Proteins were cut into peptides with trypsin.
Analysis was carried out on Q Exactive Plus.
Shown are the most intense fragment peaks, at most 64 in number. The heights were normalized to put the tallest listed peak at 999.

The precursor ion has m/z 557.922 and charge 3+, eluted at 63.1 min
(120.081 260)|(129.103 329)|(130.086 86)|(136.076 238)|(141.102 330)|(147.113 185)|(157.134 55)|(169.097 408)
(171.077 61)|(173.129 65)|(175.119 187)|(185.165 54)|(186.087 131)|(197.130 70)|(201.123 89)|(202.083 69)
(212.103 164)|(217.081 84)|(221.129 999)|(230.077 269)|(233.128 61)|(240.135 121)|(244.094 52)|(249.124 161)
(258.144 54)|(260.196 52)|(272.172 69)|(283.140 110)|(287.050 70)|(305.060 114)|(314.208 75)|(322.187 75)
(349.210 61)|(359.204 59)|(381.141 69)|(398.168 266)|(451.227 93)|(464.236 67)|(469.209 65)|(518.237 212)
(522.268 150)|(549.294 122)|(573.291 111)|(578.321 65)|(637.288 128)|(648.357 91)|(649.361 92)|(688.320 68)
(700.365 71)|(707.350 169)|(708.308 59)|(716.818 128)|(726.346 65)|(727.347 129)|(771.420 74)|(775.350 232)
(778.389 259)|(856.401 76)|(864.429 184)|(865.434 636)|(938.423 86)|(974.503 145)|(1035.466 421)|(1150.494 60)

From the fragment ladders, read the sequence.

In neutral form, the 3+ precursor at m/z 557.922 has a mass of 1670.744 Da.

From the C-terminus, the y series, with water plus one proton (19.018) as its origin:
y1 175.119: +156.101 = R
y2 322.187: +147.068 = F
y4 573.291: +251.104 = a gap that may be H + N (this step gives no order)
y5 688.320: +115.029 = D
y6 775.350: +87.030 = S
y7 938.423: +163.073 = Y
y8 1035.466: +97.043 = P
y9 1150.494: +115.028 = D
Delta (MH+ - last y): 521.26 = a gap, not read here

b ladder, read from the N-terminal end, beginning with a proton (1.007):
b2 169.097: +168.090 = a gap that may be A + P (this step gives no order)
b3 240.135: +71.038 = A
b5 451.227: +211.092 = a gap that may be N + P (this step gives no order)
b6 522.268: +71.041 = A
b7 637.288: +115.020 = D

Result: [gap 168.090]A[gap 211.092]ADPYSD[gap 251.104]FR, incomplete where a mass is shown.

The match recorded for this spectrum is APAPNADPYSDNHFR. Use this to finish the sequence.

- AP: calculated 168.090, observed 168.090
- PN: calculated 211.096, observed 211.092
- NH: calculated 251.102, observed 251.104
Peptide mass: 1670.744 Da (calculated).

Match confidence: 0.98
Annotation: [(120.081, "immonium F"), (136.076, "immonium Y"), (141.102, "a2"), (169.097, "b2"), (175.119, "y1"), (240.135, "b3"), (283.140, "internal APN"), (322.187, "y2"), (398.168, "internal PNAD"), (451.227, "b5"), (518.237, "y8++"), (522.268, "b6"), (573.291, "y4"), (637.288, "b7"), (688.320, "y5"), (708.308, "y12-NH3++"), (716.818, "y12++"), (775.350, "y6"), (938.423, "y7"), (1035.466, "y8"), (1150.494, "y9")]